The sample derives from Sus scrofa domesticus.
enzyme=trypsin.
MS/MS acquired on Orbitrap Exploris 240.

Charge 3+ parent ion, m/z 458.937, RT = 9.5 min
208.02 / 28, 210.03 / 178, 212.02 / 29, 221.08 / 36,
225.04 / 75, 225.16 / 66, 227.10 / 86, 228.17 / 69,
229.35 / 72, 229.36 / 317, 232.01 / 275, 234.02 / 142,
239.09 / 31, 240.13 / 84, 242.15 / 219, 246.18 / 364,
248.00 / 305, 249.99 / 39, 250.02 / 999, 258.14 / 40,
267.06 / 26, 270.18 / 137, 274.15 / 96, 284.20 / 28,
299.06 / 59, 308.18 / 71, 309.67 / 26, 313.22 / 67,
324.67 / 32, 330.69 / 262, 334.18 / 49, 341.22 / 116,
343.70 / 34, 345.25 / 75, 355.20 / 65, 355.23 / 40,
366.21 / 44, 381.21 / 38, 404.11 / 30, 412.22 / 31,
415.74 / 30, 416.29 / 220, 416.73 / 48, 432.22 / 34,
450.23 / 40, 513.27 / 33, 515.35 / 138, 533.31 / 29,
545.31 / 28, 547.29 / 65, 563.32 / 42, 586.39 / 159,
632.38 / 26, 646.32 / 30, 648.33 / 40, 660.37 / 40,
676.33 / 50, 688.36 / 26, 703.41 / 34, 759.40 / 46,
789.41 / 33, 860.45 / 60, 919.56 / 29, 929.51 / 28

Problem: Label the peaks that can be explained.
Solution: y2+ +VK at 246.18; y3+ +V at 345.25; y4+ +A at 416.29; y5+ +V at 515.35; y6+ +A at 586.39; y9+ +GYL at 919.56; b5+ at 513.27; b6+ +Y at 676.33; b7+ +L at 789.41; b8+ +A at 860.45; y2-H2O+ at 228.17; a6+ at 648.33

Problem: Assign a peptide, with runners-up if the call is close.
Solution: TPEKGYLAVAVVK, probability 0.99

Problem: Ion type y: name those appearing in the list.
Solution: y2, y3, y4, y5, y6 and y9.

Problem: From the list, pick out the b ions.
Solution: b5, b6, b7 and b8.

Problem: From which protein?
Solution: Serotransferrin (TF, P09571), residues 426 to 438; number of other genes with the same peptide: 27.

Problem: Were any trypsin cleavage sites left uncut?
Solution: missed=1; after K4.